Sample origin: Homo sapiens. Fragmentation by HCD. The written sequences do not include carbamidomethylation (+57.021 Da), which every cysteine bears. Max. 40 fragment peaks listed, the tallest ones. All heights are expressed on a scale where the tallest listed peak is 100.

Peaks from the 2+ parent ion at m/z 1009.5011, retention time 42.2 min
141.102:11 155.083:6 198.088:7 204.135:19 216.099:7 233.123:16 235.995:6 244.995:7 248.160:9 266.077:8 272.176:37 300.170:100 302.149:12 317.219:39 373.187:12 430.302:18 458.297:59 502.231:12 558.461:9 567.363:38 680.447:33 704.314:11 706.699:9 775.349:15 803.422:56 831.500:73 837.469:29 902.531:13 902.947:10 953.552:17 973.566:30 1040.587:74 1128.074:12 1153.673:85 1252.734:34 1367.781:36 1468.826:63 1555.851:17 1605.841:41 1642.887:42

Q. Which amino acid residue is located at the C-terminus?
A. Lysine, K.

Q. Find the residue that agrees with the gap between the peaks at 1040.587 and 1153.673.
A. Here the gap is 113.086, a match for leucine or isoleucine (L/I) with its residue mass of 113.084.

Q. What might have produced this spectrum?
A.
* GSACSSTDVLSCILHLLGK [almost certain]

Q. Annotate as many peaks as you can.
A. [(1153.673, "y10"), (1040.587, "y9"), (1468.826, "y13"), (1642.887, "y15"), (317.219, "y3"), (567.363, "y5"), (1367.781, "y12"), (1252.734, "y11"), (680.447, "y6"), (204.135, "y2"), (430.302, "y4"), (1555.851, "y14"), (953.552, "y8"), (198.088, "b3-H2O"), (216.099, "b3")]